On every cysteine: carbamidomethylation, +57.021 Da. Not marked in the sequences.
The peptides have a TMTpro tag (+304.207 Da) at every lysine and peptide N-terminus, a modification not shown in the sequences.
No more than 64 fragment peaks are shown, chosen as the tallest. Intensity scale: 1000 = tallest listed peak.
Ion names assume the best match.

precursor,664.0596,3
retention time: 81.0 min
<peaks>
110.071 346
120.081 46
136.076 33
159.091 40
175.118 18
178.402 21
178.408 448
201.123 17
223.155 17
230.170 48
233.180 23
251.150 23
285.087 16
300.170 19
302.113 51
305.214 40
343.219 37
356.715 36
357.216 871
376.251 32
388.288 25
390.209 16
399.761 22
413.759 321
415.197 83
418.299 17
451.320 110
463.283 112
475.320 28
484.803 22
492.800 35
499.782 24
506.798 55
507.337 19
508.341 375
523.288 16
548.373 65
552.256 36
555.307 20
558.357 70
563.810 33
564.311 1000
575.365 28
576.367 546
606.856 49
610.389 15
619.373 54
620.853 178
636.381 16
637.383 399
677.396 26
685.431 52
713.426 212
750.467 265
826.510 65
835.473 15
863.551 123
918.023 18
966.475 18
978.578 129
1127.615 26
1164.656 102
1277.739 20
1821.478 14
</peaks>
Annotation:
- imm. H, 110.071
- imm. W, 159.091
- int. SI, 201.123
- int. IH-CO, 223.155
- int. IH, 251.150
- int. LW, 300.170
- int. WD, 302.113
- tag ion, 305.214
- b4^2, 357.216
- b1, 376.251
- b5^2, 413.759
- int. LWD, 415.197
- y1, 451.320
- b2, 463.283
- b6^2, 506.798
- y2, 508.341
- a3, 548.373
- int. HLWD, 552.256
- b7-H2O^2, 555.307
- b3-H2O, 558.357
- b7^2, 564.311
- b3, 576.367
- y3-H2O, 619.373
- b8^2, 620.853
- y3, 637.383
- b9^2, 677.396
- a4, 685.431
- b4, 713.426
- y4, 750.467
- b5, 826.510
- y5, 863.551
- y6, 978.578
- b7, 1127.615
- y7, 1164.656
- y8, 1277.739
Rank 1: ASIHLWDLLEGK (near certain)
Molecular formula: C80[13C]14H150N18[15N]4O24
Theoretical neutral mass: 1989.1544 Da
Mass error: +1.3 ppm
Explained intensity: 84%
Bond coverage: 11 of 11
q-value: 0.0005

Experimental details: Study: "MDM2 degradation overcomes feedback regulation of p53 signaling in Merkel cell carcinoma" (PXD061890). Sample organism: Homo sapiens. The sample was digested using trypsin. Tandem mass spectra were obtained on Orbitrap Fusion Lumos by means of HCD fragmentation.